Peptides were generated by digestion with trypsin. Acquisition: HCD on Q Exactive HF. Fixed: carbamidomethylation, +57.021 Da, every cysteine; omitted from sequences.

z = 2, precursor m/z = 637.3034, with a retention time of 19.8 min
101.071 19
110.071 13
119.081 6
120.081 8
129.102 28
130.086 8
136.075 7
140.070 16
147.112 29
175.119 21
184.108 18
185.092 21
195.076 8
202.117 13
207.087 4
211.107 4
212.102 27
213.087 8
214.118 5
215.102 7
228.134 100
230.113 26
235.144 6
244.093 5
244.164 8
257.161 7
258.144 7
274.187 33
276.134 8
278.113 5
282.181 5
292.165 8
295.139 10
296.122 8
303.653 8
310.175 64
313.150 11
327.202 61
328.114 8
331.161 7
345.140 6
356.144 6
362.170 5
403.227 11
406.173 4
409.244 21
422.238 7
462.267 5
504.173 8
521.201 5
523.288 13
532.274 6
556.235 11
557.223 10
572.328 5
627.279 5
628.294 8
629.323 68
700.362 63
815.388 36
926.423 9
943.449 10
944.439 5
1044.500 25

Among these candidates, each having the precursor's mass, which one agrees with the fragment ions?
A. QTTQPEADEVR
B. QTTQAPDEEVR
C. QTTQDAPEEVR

C - QTTQDAPEEVR.

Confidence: near certain, 99%
Annotation:
101.07 a1
175.12 y1
202.12 a2
212.10 b2-18
213.09 b2-17
230.11 b2
244.09 internal QD
257.16 y2-17
274.19 y2
313.15 b3-18
331.16 b3
345.14 internal TQD
356.14 internal PEE
403.23 y3
532.27 y4
556.24 b5-18
557.22 b5-17
627.28 b6-18
628.29 prec-18(2+)
629.32 y5
700.36 y6
815.39 y7
926.42 y8-17
943.45 y8
1044.50 y9